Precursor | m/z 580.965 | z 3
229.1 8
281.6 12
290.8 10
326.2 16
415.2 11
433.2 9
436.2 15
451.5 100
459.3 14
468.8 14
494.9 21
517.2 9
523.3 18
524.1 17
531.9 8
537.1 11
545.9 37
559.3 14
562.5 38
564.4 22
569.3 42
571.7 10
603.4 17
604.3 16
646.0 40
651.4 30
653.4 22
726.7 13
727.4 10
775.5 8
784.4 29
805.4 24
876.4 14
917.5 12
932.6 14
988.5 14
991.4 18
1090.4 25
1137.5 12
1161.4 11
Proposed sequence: (+42.01)-MDFQQLADVAEK(+304.21)
Estimated confidence: very strong, 99%
Formula: C70[13C]7H122N16[15N]2O25S | Monoisotopic mass: 1739.8725 Da | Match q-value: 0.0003 | Stretches of unproven order: D2-F3, Q4-L6
Peak identities: 290.8 -> y2++, 326.2 -> y3++, 433.2 -> y5++ or y1-H2O, 436.2 -> b3, 451.5 -> y1, 468.8 -> y6++, 545.9 -> b9++, 646.0 -> b11++, 651.4 -> y3, 653.4 -> y9++, 775.5 -> y11-H2O++, 784.4 -> y11++, 805.4 -> b6, 876.4 -> b7, 991.4 -> b8, 1090.4 -> b9, 1161.4 -> b10

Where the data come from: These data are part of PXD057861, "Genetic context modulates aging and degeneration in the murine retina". The sample analysed here came from Mus musculus. Experimental condition: material: retina; mixed conditions: nine mouse strains at 4, 12 and 18 months, both sexes, plus pooled carrier channel. Enzymatic digestion was performed using trypsin. The instrument was Orbitrap Eclipse, and the fragmentation method was CID. Expect fragment mass errors of up to 0.5 m/z.